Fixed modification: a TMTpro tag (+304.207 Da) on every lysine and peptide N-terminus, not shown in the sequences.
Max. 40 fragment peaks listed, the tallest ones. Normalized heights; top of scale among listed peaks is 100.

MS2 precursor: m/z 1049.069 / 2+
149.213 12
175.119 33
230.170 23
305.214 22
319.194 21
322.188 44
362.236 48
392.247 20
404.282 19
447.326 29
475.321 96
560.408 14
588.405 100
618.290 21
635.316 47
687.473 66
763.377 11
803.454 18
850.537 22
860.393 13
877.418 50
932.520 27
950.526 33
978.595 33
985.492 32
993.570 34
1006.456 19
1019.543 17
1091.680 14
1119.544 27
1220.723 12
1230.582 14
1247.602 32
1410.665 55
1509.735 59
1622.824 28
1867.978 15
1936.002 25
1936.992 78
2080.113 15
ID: GLIVYQLENQPSEFR
Estimated probability: 99%
Close rivals: n/a
Molecular formula: C89[13C]7H150N22[15N]2O28; Theoretical neutral mass: 2096.1227 Da; Measured neutral mass: 2096.123 Da; Residues the ladder does not order: P11-E13
Annotation: y1 175.119; intact tag 305.214; y2 322.188; b1 362.236; a2 447.326; b2 475.321; a3 560.408; b3 588.405; y5-NH3 618.290; y5 635.316; b4 687.473; y6 763.377; b5 850.537; y7-NH3 860.393; y7 877.418; b6 978.595; y8 1006.456; b7 1091.680; y9 1119.544; b8 1220.723; y10-NH3 1230.582; y10 1247.602; y11 1410.665; y12 1509.735; y13 1622.824

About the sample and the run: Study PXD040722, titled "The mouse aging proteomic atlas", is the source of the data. Taxonomy: Mus musculus. Sample details: strain: C57BL/6J; genotype: wild type; mixed in run: ages 6, 15, 24 and 30 months. Digestion: trypsin. The instrument was Orbitrap Fusion Lumos.